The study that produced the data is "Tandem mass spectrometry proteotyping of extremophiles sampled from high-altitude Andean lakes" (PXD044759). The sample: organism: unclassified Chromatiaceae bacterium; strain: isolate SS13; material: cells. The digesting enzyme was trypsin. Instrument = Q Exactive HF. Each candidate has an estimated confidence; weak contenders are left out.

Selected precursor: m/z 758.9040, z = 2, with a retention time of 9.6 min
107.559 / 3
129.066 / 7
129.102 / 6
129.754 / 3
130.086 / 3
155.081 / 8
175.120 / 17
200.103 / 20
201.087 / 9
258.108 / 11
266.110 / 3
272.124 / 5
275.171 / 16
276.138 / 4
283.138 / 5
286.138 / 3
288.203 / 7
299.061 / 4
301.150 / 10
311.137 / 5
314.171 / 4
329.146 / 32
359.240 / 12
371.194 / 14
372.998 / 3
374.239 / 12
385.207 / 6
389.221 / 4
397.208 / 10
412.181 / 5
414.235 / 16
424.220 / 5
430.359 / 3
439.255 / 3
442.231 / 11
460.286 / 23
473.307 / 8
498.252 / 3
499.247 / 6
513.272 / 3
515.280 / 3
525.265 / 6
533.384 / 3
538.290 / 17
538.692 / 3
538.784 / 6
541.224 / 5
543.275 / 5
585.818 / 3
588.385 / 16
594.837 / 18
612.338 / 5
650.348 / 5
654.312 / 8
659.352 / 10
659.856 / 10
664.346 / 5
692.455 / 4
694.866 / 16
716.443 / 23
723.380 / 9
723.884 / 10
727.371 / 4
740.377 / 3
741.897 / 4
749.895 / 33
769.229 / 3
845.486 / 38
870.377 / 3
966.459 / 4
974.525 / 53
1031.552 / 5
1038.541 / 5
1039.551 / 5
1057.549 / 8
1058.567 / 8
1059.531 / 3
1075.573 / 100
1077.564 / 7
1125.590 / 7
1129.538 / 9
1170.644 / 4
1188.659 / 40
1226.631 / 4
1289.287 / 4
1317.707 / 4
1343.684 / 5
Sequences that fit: {"AGAELTEEQKTAIR": "99%"}
Formula: C63H109N19O24
Calculated mass: 1515.7893 Da
Share of listed intensity explained: 72%
Order taken from the database: none
What each peak is: 1075.573 y9, 974.525 y8, 1188.659 y10, 845.486 y7, 749.895 p-H2O++, 329.146 b4, 716.443 y6, 460.286 y4, 200.103 b3, 594.837 y10++, 175.120 y1, 538.290 y9++, 588.385 y5, 694.866 y12++, 414.235 y7-H2O++, 371.194 internal-GAEL, 359.240 y3, 442.231 b5, 258.108 internal-EQ, 659.856 y11++ 13C, 301.150 a4, 723.884 y13++ 13C, 659.352 y11++, 723.380 y13++, 201.087 internal-AE, 654.312 b7-H2O, 1057.549 y9-H2O, 288.203 y2, 129.066 b2, 525.265 b6-H2O, 650.348 y11-H2O++, 543.275 b6, 311.137 b4-H2O, 424.220 b5-H2O, 1170.644 y10-H2O, 1317.707 y11, 314.171 internal-AEL, 515.280 a6